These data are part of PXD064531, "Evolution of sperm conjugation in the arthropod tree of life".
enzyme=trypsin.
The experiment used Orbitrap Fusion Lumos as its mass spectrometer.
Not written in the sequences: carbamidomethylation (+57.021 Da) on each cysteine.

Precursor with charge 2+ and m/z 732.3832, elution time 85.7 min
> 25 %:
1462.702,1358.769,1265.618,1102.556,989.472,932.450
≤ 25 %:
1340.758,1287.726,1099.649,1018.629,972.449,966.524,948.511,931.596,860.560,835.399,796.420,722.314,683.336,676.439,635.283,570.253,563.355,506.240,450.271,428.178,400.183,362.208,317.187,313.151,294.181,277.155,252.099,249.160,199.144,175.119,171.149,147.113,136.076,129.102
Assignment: VVYLGPLSEEMAR 0.99
Formula: C65H106N16O20S
Error: +1.9 ppm
Share of listed intensity explained: 58%
Cleavages seen: 9 of 12
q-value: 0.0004
Neutral mass: 1462.752 Da
Specificity: one end was not made by the enzyme
What each peak is: y1 at 175.119, y4 at 506.240, y5 at 635.283, y6 at 722.314, y7 at 835.399, y8 at 932.450, y9 at 989.472, y10 at 1102.556, y11 at 1265.618, b2 at 199.144, b3 at 362.208, y9-NH3 at 972.449, a2 at 171.149, int(YL-CO) at 249.160, int(YL) at 277.155, imm Y at 136.076